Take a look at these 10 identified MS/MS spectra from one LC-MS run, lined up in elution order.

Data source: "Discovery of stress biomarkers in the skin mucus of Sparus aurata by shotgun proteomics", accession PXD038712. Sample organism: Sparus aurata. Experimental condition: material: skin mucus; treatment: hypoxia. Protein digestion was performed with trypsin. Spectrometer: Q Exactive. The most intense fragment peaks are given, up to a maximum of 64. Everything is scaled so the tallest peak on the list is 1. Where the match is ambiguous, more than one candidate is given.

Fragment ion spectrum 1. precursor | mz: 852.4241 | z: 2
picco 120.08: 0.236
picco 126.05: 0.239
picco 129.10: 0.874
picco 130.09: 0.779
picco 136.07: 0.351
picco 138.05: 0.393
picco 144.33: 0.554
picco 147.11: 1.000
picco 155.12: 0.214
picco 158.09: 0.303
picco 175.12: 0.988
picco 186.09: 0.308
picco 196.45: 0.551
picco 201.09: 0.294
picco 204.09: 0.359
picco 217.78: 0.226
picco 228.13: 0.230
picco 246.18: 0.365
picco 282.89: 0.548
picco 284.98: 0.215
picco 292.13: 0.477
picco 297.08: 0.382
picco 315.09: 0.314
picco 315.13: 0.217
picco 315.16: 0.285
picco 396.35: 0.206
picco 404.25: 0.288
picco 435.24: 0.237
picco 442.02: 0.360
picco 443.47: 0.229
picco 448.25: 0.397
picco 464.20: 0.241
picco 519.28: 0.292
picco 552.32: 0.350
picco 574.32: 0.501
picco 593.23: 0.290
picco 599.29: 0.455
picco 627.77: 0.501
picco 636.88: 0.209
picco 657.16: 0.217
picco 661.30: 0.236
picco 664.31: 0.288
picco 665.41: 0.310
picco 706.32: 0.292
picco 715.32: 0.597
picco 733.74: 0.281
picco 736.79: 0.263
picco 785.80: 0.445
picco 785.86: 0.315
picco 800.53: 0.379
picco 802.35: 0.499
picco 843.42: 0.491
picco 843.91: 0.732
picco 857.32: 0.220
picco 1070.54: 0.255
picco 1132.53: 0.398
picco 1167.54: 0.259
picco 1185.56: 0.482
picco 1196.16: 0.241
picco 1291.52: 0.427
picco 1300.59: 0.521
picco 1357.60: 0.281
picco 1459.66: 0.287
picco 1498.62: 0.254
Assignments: 147.11 (y1 +K), 246.18 (y2 +V), 404.25 (y4 +GT), 519.28 (y5 +D), 552.32 (b5), 665.41 (b6 +I), 1070.54 (b10), 1185.56 (b11 +D), 1300.59 (b12 +D), 1357.60 (b13 +G), 129.10 (y1-H2O), 130.09 (y1-NH3), 1167.54 (b11-H2O), 843.42 (p-H2O++), 843.91 (p-NH3++)
Leading candidate: RGPQLIC(cam)TGSDDGTVK [0.99]
Chemical formula: C69H118N22O26S | Residues whose order the peaks leave open: R1-L5, C7-S10

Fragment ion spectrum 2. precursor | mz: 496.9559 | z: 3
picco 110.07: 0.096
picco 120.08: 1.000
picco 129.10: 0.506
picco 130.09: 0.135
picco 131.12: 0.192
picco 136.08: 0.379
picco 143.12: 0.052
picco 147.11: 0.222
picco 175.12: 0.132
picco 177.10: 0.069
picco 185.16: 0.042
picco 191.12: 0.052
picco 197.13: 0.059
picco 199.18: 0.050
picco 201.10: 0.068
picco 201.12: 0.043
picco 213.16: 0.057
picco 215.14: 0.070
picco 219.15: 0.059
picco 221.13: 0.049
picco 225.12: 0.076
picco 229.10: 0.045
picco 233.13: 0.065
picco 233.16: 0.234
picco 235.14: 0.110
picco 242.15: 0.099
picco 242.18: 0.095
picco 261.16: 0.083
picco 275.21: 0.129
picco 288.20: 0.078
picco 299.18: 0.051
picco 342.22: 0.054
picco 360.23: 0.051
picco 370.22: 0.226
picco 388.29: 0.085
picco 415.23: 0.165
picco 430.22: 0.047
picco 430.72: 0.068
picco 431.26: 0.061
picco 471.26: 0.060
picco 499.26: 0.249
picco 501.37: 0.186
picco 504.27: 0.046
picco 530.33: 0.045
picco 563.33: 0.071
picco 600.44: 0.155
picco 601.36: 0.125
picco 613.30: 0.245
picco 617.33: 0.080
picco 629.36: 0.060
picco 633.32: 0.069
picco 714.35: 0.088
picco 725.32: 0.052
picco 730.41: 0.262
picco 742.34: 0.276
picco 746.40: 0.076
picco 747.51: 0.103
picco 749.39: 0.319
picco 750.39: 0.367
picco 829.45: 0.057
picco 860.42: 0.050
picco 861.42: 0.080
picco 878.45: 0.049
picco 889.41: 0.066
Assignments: 147.11 (y1 +K), 275.21 (y2 +K), 388.29 (y3 +L), 501.37 (y4 +L), 600.44 (y5 +V), 747.51 (y6 +F), 299.18 (b3 +RAA), 370.22 (b4 +A), 499.26 (b5 +E), 613.30 (b6 +N), 742.34 (b7 +E), 889.41 (b8 +F), 129.10 (y1-H2O), 130.09 (y1-NH3), 177.10 (b4-NH3++), 725.32 (b7-NH3), 342.22 (a4), 471.26 (a5), 714.35 (a7), 360.23 (int. FVL), 120.08 (imm. F)
Leading candidate: RAAAENEFVLLKK [0.99]
Chemical formula: C67H113N19O19 | Residues whose order the peaks leave open: R1-A3
Probable co-eluting peptide: YPMAVGLNK (2+), giving 261.16 (y2), 431.26 (y4), 530.33 (y5), 601.36 (y6), 829.45 (y8)

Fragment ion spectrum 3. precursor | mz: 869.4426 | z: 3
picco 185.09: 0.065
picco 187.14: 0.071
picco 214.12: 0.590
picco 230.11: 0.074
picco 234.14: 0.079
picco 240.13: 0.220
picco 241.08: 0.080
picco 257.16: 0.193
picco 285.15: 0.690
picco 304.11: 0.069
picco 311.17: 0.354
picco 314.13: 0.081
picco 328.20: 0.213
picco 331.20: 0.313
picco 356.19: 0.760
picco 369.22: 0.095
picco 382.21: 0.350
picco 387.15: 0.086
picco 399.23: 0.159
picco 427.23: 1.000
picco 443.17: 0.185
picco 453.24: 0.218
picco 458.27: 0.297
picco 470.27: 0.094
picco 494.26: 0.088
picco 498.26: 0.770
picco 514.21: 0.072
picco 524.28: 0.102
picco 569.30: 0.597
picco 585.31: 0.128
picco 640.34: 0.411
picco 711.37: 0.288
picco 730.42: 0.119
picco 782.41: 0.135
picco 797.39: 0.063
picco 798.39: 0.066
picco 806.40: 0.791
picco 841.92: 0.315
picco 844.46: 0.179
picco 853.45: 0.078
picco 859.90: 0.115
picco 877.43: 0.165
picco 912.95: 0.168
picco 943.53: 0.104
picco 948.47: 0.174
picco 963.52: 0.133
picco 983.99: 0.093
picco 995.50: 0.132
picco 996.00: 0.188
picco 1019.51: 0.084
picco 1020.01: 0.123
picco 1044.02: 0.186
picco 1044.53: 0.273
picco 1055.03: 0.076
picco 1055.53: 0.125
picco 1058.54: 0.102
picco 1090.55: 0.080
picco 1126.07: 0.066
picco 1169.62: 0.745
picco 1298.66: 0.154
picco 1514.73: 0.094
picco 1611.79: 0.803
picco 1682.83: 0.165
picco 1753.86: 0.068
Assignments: 458.27 (y4), 730.42 (y7 +GSK), 844.46 (y8 +N), 943.53 (y9 +V), 1169.62 (y11 +PE), 585.31 (y11++), 1298.66 (y12 +E), 1514.73 (y14 +SE), 1611.79 (y15 +P), 806.40 (y15++), 1682.83 (y16 +A), 841.92 (y16++), 1753.86 (y17 +A), 877.43 (y17++), 912.95 (y18++ +A), 948.47 (y19++ +A), 983.99 (y20++ +A), 1019.51 (y21++ +A), 1055.03 (y22++ +A), 1090.55 (y23++ +A), 1126.07 (y24++ +A), 214.12 (b3 +AAA), 285.15 (b4 +A), 356.19 (b5 +A), 427.23 (b6 +A), 498.26 (b7 +A), 569.30 (b8 +A), 640.34 (b9 +A), 711.37 (b10 +A), 782.41 (b11 +A), 853.45 (b12 +A), 328.20 (y6-H2O++), 797.39 (y15-H2O++), 257.16 (a4), 399.23 (a6), 470.27 (a7), 185.09 (int. PS), 240.13 (int. AAP), 311.17 (int. AAAP), 314.13 (int. PSE), 443.17 (int. PSEE), 1020.01 (y21++ M+1), 1055.53 (y22++ M+1)
Leading candidate: AAAAAAAAAAAAAAPSEEPEVNGSKPVSR [0.99]
Chemical formula: C109H180N34O40 | Residues whose order the peaks leave open: S16-E17, P19-E20, G23-K25, P26-R29

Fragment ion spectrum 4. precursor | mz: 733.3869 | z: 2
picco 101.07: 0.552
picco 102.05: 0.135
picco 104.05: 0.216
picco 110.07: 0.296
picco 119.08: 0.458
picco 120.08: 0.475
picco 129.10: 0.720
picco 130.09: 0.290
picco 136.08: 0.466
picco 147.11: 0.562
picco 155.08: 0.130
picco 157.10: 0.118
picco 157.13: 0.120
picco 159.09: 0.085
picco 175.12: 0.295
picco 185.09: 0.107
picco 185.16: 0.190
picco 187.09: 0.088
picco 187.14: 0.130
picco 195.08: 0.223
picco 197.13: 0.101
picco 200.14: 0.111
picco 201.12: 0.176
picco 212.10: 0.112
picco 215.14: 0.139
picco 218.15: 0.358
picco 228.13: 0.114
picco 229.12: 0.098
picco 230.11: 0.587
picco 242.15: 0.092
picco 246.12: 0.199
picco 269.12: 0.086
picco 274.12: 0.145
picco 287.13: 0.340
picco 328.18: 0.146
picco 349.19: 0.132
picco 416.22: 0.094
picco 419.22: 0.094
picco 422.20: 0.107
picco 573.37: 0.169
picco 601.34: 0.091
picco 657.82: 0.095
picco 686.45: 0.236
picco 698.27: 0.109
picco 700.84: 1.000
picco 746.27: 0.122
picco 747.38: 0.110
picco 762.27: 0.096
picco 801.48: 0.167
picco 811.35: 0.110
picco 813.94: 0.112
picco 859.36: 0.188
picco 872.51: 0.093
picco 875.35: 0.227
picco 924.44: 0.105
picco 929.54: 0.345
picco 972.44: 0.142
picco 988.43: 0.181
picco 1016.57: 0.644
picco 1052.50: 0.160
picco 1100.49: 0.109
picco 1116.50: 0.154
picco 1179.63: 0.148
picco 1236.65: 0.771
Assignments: 175.12 (y1 +R), 573.37 (y5), 686.45 (y6 +I), 801.48 (y7 +D), 872.51 (y8 +A), 929.54 (y9 +G), 1016.57 (y10 +S), 1179.63 (y11 +Y), 1236.65 (y12 +G), 230.11 (b2 +TQ), 287.13 (b3 +G), 212.10 (b2-H2O), 269.12 (b3-H2O), 101.07 (imm. Q), 136.08 (imm. Y)
Leading candidate: TQGYSGADISVIVR [0.99]
Chemical formula: C63H104N18O22 | Residues whose order the peaks leave open: T1-Q2, S10-V13

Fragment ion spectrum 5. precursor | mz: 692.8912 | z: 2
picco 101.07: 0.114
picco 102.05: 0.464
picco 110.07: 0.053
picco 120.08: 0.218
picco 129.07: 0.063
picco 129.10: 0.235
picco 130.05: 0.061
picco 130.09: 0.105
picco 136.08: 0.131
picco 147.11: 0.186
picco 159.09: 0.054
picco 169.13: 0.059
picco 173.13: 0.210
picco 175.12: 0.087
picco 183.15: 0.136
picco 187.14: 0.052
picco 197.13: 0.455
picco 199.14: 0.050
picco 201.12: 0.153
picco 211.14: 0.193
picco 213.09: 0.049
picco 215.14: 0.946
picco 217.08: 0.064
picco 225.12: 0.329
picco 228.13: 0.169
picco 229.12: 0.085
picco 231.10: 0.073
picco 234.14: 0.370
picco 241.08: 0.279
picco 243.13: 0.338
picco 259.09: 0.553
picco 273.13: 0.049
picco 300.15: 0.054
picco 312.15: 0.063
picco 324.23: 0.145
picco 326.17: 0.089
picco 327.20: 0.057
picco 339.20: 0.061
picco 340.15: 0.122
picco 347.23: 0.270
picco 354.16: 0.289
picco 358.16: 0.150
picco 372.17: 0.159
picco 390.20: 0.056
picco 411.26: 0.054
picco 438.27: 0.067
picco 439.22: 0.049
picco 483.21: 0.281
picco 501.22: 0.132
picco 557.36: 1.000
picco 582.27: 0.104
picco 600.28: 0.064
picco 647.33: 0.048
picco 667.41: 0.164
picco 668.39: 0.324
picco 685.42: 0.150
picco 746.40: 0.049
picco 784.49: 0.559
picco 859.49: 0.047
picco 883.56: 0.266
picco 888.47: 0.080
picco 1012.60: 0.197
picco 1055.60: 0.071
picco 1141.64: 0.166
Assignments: 147.11 (y1 +K), 234.14 (y2 +S), 347.23 (y3 +I), 557.36 (y5 +PI), 685.42 (y6 +Q), 784.49 (y7 +V), 883.56 (y8 +V), 1012.60 (y9 +E), 1141.64 (y10 +E), 243.13 (b2 +EL), 372.17 (b3 +E), 501.22 (b4 +E), 600.28 (b5 +V), 129.10 (y1-H2O), 130.09 (y1-NH3), 667.41 (y6-H2O), 668.39 (y6-NH3), 225.12 (b2-H2O), 354.16 (b3-H2O), 483.21 (b4-H2O), 582.27 (b5-H2O), 102.05 (a1), 215.14 (a2), 173.13 (int. IS-CO), 183.15 (int. PI-CO), 199.14 (int. VV), 201.12 (int. IS), 211.14 (int. PI), 228.13 (int. VQ), 229.12 (int. EV), 231.10 (int. EE-CO), 241.08 (int. EE-H2O), 259.09 (int. EE), 324.23 (int. PII), 327.20 (int. VVQ), 339.20 (int. QPI), 340.15 (int. EEV-H2O), 358.16 (int. EEV), 411.26 (int. PIIS), 438.27 (int. VQPI), 101.07 (imm. Q)
Leading candidate: ELEEVVQPIISK with an M+1 precursor [0.90]
Chemical formula: C62H106N14O21 | Residues whose order the peaks leave open: E1-L2, P8-I9

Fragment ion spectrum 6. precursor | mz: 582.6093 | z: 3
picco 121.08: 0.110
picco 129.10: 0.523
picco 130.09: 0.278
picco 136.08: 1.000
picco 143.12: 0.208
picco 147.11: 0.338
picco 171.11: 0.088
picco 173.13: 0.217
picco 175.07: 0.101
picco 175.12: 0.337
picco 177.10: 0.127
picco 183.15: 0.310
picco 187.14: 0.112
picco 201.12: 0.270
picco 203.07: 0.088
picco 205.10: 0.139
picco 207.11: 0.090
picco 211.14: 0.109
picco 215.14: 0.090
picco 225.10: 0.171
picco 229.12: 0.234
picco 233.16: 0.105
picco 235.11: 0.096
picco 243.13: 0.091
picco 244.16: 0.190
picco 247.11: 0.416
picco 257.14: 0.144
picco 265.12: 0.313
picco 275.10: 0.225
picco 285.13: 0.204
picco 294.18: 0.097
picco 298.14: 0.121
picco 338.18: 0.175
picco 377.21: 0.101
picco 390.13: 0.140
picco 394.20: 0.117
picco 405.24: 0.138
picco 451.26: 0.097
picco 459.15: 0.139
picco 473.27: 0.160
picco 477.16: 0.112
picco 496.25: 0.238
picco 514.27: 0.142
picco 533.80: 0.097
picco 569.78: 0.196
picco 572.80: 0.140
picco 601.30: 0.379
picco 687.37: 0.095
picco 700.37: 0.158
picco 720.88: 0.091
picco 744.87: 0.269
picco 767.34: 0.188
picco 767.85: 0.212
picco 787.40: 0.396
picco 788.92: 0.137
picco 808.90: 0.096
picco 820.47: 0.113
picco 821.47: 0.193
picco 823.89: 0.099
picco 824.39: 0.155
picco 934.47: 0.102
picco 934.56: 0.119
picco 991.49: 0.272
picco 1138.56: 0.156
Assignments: 175.12 (y1 +R), 377.21 (y3 +TT), 514.27 (y4 +H), 601.30 (y5 +S), 700.37 (y6 +V), 787.40 (y7 +S), 394.20 (y7++), 934.47 (y8 +F), 991.49 (y9 +G), 496.25 (y9++), 1138.56 (y10 +F), 569.78 (y10++), 275.10 (b2-H2O), 390.13 (b3-H2O), 477.16 (b4-H2O), 265.12 (a2), 136.08 (imm. Y)
Leading candidate: EYDSIFGFSVSHTTR [0.99]
Chemical formula: C78H112N20O26 | Residues whose order the peaks leave open: E1-I5

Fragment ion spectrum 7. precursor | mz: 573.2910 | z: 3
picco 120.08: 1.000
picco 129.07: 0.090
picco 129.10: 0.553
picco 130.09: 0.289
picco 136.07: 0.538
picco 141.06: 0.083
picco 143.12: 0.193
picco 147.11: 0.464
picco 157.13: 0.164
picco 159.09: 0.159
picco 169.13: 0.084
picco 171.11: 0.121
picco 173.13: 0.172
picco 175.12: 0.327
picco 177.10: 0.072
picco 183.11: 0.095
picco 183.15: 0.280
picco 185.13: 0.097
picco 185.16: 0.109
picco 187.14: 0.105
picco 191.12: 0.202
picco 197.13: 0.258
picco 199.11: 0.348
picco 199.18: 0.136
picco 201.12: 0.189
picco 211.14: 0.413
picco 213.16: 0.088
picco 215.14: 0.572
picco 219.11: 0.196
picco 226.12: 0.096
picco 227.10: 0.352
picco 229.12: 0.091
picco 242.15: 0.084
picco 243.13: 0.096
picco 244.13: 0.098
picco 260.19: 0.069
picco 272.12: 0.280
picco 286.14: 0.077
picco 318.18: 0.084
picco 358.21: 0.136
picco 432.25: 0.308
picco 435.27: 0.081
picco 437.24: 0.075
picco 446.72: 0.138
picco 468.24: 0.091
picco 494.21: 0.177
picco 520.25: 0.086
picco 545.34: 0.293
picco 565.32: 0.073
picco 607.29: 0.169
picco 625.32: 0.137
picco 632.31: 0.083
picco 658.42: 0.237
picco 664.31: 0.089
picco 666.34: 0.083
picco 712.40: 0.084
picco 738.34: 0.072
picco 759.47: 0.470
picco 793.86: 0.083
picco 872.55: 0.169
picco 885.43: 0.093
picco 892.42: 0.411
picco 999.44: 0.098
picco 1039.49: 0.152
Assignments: 147.11 (y1 +K), 632.31 (y5), 892.42 (y7 +PY), 446.72 (y7++), 1039.49 (y8 +F), 520.25 (y8++), 625.32 (y10++ +PL), 243.13 (b2 +EL), 129.10 (y1-H2O), 130.09 (y1-NH3), 244.13 (y2-NH3), 215.14 (a2), 358.21 (int. PLF), 437.24 (int. LPEP), 120.08 (imm. F), 136.07 (imm. Y)
Leading candidate: ELPEPLFPYSHFNK [0.90]
Chemical formula: C83H116N18O22 | Residues whose order the peaks leave open: E1-L2, P3-E4, P5-L6, P8-Y9, S10-N13

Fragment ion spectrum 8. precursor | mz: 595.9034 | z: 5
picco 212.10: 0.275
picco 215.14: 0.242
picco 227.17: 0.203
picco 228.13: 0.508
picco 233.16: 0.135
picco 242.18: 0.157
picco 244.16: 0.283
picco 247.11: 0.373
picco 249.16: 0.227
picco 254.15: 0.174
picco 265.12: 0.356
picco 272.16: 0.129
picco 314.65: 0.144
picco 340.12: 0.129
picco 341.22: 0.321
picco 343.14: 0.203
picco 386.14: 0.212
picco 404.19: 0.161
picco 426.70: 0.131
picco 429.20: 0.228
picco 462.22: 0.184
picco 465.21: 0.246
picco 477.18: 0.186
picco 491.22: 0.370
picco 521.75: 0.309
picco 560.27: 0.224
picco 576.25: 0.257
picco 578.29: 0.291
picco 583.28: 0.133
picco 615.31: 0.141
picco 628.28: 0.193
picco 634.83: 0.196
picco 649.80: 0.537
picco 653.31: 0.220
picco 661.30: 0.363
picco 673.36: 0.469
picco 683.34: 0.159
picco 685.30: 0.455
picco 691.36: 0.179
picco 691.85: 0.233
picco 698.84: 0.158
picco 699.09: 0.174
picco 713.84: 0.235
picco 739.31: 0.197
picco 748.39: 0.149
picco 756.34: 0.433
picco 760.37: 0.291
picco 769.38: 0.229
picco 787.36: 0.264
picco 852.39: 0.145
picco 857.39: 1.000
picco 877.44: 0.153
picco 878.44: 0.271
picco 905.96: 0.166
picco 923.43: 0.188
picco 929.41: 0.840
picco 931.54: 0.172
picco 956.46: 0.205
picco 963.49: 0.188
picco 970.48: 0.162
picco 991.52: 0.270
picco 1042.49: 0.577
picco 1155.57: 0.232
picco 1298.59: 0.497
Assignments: 244.16 (y2 +PK), 404.19 (y3 +C(cam)), 491.22 (y4 +S), 628.28 (y5 +H), 314.65 (y5++), 685.30 (y6 +G), 756.34 (y7 +A), 857.39 (y8 +T), 429.20 (y8++), 956.46 (y9 +V), 1298.59 (y12 +PNM), 649.80 (y12++), 713.84 (y13++ +K), 905.96 (y17++), 970.48 (y18++ +E), 272.16 (b3 +ALS), 661.30 (b6 +DHH), 760.37 (b7 +V), 923.43 (b8 +Y), 462.22 (b8++), 583.28 (b10++ +LE), 739.31 (y7-NH3), 254.15 (b3-H2O), 653.31 (b12-H2O++), 212.10 (int. PN), 215.14 (int. TL), 227.17 (int. LL), 242.18 (int. LK), 340.12 (int. SDH), 343.14 (int. PNM), 477.18 (int. SDHH)
Leading candidate: ALSDHHVYLEGTLLKPNMVTAGHSC(cam)PK [0.99]
Chemical formula: C130H207N37O39S2 | Residues whose order the peaks leave open: A1-S3, D4-H6, G11-L14, P16-M18, P26-K27
Probable co-eluting peptide: EYLNLLIC(cam)EENHLK (3+), giving 769.38 (y6), 929.41 (y7), 1042.49 (y8), 1155.57 (y9)

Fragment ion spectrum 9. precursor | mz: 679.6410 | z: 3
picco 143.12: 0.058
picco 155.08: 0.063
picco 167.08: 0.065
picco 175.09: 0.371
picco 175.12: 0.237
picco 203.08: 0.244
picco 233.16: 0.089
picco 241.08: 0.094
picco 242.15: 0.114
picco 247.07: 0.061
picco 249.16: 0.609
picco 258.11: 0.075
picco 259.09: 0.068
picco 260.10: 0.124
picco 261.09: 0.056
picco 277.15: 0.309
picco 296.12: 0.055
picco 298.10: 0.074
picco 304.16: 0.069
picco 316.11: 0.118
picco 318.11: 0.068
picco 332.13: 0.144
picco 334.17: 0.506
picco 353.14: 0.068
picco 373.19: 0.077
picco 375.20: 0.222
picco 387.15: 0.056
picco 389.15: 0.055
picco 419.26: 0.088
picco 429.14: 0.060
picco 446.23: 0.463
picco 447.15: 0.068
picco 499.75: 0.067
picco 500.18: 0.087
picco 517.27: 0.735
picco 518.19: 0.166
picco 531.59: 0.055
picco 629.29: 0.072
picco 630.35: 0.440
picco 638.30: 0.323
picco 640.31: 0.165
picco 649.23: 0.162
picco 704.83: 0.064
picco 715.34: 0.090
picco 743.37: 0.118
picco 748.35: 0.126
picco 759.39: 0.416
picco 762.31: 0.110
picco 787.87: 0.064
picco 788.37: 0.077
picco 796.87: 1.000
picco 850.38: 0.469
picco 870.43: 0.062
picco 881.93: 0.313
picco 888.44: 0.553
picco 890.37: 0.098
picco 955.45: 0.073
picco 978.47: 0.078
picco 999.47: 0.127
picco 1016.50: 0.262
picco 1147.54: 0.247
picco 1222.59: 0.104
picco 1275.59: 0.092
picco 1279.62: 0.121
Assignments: 175.12 (y1 +R), 304.16 (y2 +E), 375.20 (y3 +A), 446.23 (y4 +A), 517.27 (y5 +A), 630.35 (y6 +L), 759.39 (y7 +E), 888.44 (y8 +E), 1016.50 (y9 +Q), 1147.54 (y10 +M), 1275.59 (y11 +Q), 638.30 (y11++), 203.08 (b2 +AM), 332.13 (b3 +E), 518.19 (b5 +AD), 649.23 (b6 +M), 762.31 (b7 +L), 890.37 (b8 +Q), 870.43 (y8-H2O), 999.47 (y9-NH3), 499.75 (y9-H2O++), 629.29 (y11-H2O++), 500.18 (b5-H2O), 175.09 (a2), 241.08 (int. EE-H2O), 242.15 (int. LQ), 247.07 (int. DM), 258.11 (int. QE), 259.09 (int. EE), 260.10 (int. QM), 261.09 (int. ME), 298.10 (int. EAD-H2O), 316.11 (int. EAD), 318.11 (int. ADM), 373.19 (int. MLQ), 387.15 (int. QEE), 389.15 (int. MQE), 447.15 (int. MEAD)
Leading candidate: AMEADMLQMQEELAAAER [0.98]
Chemical formula: C82H137N23O31S3 | Residues whose order the peaks leave open: A1-M2, A4-D5
Probable co-eluting peptide: YLGLPSEGPFKPDHYRY (3+), giving 277.15 (b2), 334.17 (b3), 850.38 (y6), 978.47 (y7), 1222.59 (y9), 1279.62 (y10)

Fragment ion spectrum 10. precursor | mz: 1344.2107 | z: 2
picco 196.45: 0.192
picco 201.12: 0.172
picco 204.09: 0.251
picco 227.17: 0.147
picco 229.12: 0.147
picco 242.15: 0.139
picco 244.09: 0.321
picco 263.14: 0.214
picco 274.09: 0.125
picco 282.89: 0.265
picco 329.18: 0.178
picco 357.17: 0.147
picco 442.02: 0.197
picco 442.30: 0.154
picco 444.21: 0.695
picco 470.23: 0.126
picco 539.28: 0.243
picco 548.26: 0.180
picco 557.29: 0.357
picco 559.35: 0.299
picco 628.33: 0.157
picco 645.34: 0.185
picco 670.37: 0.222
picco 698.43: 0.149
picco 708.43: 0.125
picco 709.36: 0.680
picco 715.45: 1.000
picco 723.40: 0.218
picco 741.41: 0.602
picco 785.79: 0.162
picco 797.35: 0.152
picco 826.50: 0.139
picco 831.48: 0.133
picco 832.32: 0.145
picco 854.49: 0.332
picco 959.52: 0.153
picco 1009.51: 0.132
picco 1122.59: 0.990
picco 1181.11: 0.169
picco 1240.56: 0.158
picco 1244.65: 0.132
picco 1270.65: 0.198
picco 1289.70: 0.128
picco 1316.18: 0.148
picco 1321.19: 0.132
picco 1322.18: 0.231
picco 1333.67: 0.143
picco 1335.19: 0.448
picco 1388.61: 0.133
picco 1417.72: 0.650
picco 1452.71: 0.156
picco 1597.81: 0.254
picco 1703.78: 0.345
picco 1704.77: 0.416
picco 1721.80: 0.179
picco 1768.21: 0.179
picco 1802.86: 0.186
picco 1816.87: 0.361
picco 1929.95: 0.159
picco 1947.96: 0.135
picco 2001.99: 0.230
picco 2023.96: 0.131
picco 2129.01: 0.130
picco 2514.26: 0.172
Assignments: 559.35 (y5), 715.45 (y6 +R), 959.52 (y8 +ED), 1417.72 (y12), 709.36 (y12++), 1009.51 (y18++), 1122.59 (y20++ +II), 201.12 (b2 +SL), 329.18 (b3 +Q), 444.21 (b4 +D), 557.29 (b5 +I), 670.37 (b6 +I), 741.41 (b7 +A), 854.49 (b8 +I), 1270.65 (b12), 2129.01 (b19), 698.43 (y6-NH3), 1703.78 (y15-NH3), 1816.87 (y16-NH3), 1929.95 (y17-NH3), 539.28 (b5-H2O), 723.40 (b7-H2O), 826.50 (a8), 1335.19 (p-H2O++), 227.17 (int. II), 229.12 (int. DI), 242.15 (int. LQ), 244.09 (int. QD), 357.17 (int. LQD), 1704.77 (y15-NH3 M+1)
Leading candidate: SLQDIIAILGMDELSEEDRLTVAR [0.90]
Chemical formula: C114H195N31O41S | Residues whose order the peaks leave open: S1-L2, L9-D12, E13-E16, E17-D18, L20-R24